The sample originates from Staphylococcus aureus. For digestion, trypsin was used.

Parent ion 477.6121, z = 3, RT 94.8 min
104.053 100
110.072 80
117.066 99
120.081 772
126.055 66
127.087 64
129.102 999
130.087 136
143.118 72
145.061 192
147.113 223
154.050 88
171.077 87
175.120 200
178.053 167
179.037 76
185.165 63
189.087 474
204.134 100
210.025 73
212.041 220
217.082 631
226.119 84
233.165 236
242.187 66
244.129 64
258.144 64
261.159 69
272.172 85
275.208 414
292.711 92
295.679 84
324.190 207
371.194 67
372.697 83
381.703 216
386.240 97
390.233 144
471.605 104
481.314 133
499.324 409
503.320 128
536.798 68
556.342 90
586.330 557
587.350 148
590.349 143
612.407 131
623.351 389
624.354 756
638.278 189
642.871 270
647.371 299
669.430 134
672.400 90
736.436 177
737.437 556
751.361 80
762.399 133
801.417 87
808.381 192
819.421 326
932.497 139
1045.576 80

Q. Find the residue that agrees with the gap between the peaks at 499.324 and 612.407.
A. The gap equals 113.083 and corresponds to leucine or isoleucine (L/I), which has a residue mass of 113.084.

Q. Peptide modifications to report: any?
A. Yes, deamidation on N8.

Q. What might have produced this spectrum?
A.
* SGIKILGN[+0.9840]GSLDKK - confident

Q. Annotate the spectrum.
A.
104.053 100 ?
110.072 80 ?
117.066 99 a_2
120.081 772 ?
126.055 66 ?
127.087 64 ?
129.102 999 y_1-H2O
130.087 136 y_1-NH3
143.118 72 ?
145.061 192 b_2
147.113 223 y_1
154.050 88 ?
171.077 87 ?
175.120 200 ?
178.053 167 ?
179.037 76 ?
185.165 63 ?
189.087 474 ?
204.134 100 ?
210.025 73 ?
212.041 220 ?
217.082 631 ?
226.119 84 ?
233.165 236 ?
242.187 66 ?
244.129 64 ?
258.144 64 b_3
261.159 69 ?
272.172 85 ?
275.208 414 y_2
292.711 92 ?
295.679 84 y_5 2+
324.190 207 y_6 2+
371.194 67 ?
372.697 83 y_7-H2O 2+
381.703 216 y_7 2+
386.240 97 b_4
390.233 144 y_3
471.605 104 precursor-H2O 3+
481.314 133 b_5-H2O
499.324 409 b_5
503.320 128 y_4
536.798 68 ?
556.342 90 ?
586.330 557 ?
587.350 148 y_11 2+
590.349 143 y_5
612.407 131 b_6
623.351 389 ?
624.354 756 ?
638.278 189 ?
642.871 270 ?
647.371 299 y_6
669.430 134 b_7
672.400 90 y_13 2+
736.436 177 ?
737.437 556 ?
751.361 80 ?
762.399 133 y_7
801.417 87 y_8-H2O
808.381 192 ?
819.421 326 y_8
932.497 139 y_9
1045.576 80 ?

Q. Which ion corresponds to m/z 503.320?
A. m/z 503.320 is due to y_4, that is, the last 4 residues (LDKK), charge 1+.

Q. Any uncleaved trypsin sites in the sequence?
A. Missed cleavages: 2; C-terminal to K4 and K13.